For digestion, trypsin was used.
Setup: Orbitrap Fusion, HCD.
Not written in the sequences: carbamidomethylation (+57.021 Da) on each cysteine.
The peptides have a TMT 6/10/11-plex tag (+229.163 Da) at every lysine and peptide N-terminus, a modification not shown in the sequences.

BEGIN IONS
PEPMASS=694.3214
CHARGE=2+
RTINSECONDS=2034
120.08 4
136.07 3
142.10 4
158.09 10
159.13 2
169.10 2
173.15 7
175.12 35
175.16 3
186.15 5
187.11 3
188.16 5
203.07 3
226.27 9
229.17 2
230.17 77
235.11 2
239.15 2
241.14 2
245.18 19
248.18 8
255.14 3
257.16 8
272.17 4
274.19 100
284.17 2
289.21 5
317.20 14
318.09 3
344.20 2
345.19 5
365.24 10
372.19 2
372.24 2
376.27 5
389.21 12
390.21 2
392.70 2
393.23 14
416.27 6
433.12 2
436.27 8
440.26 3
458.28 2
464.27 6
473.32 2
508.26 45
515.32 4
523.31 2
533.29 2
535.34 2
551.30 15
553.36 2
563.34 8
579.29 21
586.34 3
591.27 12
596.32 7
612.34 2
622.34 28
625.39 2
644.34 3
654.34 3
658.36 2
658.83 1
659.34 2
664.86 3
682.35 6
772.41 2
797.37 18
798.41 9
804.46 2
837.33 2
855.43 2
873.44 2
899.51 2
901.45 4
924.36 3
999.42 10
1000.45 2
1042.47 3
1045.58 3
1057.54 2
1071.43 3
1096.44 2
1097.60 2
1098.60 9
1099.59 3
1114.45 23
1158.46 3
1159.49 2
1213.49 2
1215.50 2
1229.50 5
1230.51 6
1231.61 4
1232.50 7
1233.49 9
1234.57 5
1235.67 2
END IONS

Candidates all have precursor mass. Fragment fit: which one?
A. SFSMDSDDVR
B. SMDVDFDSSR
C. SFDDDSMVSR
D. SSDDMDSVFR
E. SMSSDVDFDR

Option A. Ion matches (b and y): 14 for A, 3 for B, 6 for C, 3 for D and 3 for E.

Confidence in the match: firm
Ions assigned: 274.19: y2; 230.17: intact tag; 175.12: y1; 1114.45: b8; 797.37: b5; 551.30: b3; 317.20: b1; 389.21: y3; 591.27: y5; 999.42: b7; 158.09: y1-NH3; 257.16: y2-NH3; 436.27: a2; 464.27: b2; 682.35: b4; 289.21: a1; 120.08: imm(F); 924.36: y8; 1071.43: y9; 318.09: int. DSD; 654.34: a4; 372.19: y3-NH3; 533.29: b3-H2O; 837.33: y7; 433.12: int. DSDD; 1096.44: b8-H2O; 523.31: a3